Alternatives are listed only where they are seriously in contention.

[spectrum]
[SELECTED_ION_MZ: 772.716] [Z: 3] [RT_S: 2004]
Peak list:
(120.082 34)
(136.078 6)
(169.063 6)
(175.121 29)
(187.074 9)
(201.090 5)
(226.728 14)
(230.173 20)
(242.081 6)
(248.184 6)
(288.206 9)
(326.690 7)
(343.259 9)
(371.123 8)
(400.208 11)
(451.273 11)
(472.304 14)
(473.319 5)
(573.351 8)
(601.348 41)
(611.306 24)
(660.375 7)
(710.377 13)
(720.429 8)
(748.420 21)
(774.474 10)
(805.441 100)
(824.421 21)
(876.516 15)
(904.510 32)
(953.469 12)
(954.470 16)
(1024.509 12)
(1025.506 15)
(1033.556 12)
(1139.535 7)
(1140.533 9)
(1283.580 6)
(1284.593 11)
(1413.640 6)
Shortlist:
- [+229.1629]-LEEFGVEGSDAENVC[+57.0215]YLR	confident, 99%
PTMs: a TMT 6/10/11-plex tag on the N-terminus and carbamidomethylation on C15
Formula: C97[13C]4H155N24[15N]O35S
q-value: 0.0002
Neutral mass: 2315.126 Da
Order not fixed by the main ion series: G8-S9
Marked peaks: 805.441: b5; 601.348: b3; 120.082: F immonium; 904.510: b6; 175.121: y1; 611.306: y4; 824.421: y6; 748.420: b4; 230.173: whole tag; 876.516: a6; 1025.506: y8 M+1; 472.304: b2; 710.377: y5; 1033.556: b7; 953.469: y7; 1024.509: y8; 451.273: y3; 343.259: b1; 288.206: y2; 1140.533: y9 M+1; 187.074: internal EG; 573.351: a3; 720.429: a4; 1139.535: y9; 169.063: internal EG-H2O; 1283.580: y11; 136.078: Y immonium; 201.090: internal AE

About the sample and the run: Species sampled: Arabidopsis thaliana. Recorded for this sample: material: whole seedlings. The sample was digested using trypsin. Instrument and fragmentation method: Q Exactive, HCD.